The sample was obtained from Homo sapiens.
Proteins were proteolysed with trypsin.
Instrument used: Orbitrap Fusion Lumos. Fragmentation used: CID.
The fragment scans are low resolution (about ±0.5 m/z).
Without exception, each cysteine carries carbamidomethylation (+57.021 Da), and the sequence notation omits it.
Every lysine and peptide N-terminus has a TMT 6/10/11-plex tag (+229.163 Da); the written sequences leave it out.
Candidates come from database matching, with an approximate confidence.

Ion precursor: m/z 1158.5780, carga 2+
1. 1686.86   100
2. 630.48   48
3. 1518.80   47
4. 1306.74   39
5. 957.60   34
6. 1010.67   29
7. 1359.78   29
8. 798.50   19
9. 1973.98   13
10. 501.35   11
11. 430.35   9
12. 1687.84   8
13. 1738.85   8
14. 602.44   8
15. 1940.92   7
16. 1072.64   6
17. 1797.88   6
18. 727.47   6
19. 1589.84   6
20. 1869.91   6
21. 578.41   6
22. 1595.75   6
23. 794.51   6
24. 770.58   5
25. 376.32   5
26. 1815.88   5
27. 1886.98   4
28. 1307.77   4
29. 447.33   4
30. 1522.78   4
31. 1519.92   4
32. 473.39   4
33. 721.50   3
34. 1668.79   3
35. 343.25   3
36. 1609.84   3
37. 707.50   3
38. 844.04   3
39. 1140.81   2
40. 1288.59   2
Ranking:
  LSAEPAPDFSDYSEMAK	0.99
PTMs: only the fixed ones | Elemental formula: C97[13C]8H160N20[15N]2O34S | Error: +0.7 ppm | Bond coverage: 14 of 16 | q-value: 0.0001 | Protein's organism: Homo sapiens | Neutral mass: 2315.141 Da | Stretches of unproven order: P7-D8, F9-S10
Identified fragments:
ion	m/z
y1	376.32
y2	447.33
y3	578.41
y4	707.50
y5	794.51
y6	957.60
y7	1072.64
y9	1306.74
y11	1518.80
y12	1589.84
y13	1686.86
y13 2+	844.04
y14	1815.88
y15	1886.98
y16	1973.98
b1	343.25
b2	430.35
b3	501.35
b4	630.48
b5	727.47
b6	798.50
b8	1010.67
b11	1359.78
b12	1522.78
b13	1609.84
b14	1738.85
b16	1940.92
y9-H2O	1288.59
y13-H2O	1668.79
y14-H2O	1797.88
a3	473.39
a4	602.44
a6	770.58
y9 13C	1307.77
y11 13C	1519.92
y13 13C	1687.84